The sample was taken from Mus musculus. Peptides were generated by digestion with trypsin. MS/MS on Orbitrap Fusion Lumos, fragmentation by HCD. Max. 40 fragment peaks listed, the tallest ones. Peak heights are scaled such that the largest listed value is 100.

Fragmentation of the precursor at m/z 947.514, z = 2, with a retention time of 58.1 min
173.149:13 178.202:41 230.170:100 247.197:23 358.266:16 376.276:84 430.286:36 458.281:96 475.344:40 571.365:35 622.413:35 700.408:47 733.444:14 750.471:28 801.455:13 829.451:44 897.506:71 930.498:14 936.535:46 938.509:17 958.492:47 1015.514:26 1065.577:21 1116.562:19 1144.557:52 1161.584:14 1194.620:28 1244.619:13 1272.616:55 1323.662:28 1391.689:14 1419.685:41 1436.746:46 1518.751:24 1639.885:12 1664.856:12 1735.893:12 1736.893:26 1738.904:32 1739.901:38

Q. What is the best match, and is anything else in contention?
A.
1) (+229.16)-K(+100.02)LEEEGEQFVK(+229.16) [90%]

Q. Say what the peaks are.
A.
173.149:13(?) 178.202:41(?) 230.170:100(intact tag) 247.197:23(?) 358.266:16(y(1)-H2O) 376.276:84(y(1)) 430.286:36(a(1)) 458.281:96(b(1)) 475.344:40(y(2)) 571.365:35(b(2)) 622.413:35(y(3)) 700.408:47(b(3)) 733.444:14(y(4)-NH3) 750.471:28(y(4)) 801.455:13(a(4)) 829.451:44(b(4)) 897.506:71(?) 930.498:14(a(5)) 936.535:46(y(6)) 938.509:17(p-H2O^2) 958.492:47(b(5)) 1015.514:26(b(6)) 1065.577:21(y(7)) 1116.562:19(a(7)) 1144.557:52(b(7)) 1161.584:14(?) 1194.620:28(y(8)) 1244.619:13(a(8)) 1272.616:55(b(8)) 1323.662:28(y(9)) 1391.689:14(a(9)) 1419.685:41(b(9)) 1436.746:46(y(10)) 1518.751:24(b(10)) 1639.885:12(?) 1664.856:12(?) 1735.893:12(?) 1736.893:26(?) 1738.904:32(?) 1739.901:38(?)

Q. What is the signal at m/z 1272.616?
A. m/z 1272.616 is labelled b(8), which refers to the first 8 residues (KLEEEGEQ), charge 1+.

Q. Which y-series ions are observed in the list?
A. y1, y2, y3, y4, y6, y7, y8, y9 and y10.

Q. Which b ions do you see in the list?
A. b1, b2, b3, b4, b5, b6, b7, b8, b9 and b10.